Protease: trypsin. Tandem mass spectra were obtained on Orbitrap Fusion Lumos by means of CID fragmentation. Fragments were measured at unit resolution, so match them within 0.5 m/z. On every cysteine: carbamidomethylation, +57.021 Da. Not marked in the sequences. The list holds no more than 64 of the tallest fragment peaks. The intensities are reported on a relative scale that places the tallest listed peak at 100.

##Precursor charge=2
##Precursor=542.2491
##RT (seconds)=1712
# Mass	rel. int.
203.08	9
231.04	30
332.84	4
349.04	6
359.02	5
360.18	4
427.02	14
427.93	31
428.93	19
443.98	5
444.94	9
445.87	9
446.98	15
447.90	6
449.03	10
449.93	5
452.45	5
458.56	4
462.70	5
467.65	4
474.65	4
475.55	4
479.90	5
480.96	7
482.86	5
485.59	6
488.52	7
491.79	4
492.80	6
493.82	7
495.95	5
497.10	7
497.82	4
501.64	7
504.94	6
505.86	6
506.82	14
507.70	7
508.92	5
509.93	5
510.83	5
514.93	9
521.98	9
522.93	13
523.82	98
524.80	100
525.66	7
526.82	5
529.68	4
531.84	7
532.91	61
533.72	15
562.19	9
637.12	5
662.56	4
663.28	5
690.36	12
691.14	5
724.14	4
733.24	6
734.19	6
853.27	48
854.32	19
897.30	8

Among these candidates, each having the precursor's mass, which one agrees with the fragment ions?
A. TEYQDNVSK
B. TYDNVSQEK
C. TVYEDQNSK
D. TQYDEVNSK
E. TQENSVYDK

Candidate A. b and y ion matches: 10 for A, 2 for B, 3 for C, 6 for D and 5 for E.

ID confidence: 0.99
Peak labels: 203.08: a(2), 231.04: b(2), 427.02: y(7)^2, 446.98: y(4), 447.90: y(4)+i, 521.98: b(4), 532.91: precursor-H2O^2, 562.19: y(5), 637.12: b(5), 690.36: y(6), 733.24: b(6)-H2O, 734.19: b(6)-NH3, 853.27: y(7), 854.32: y(7)+i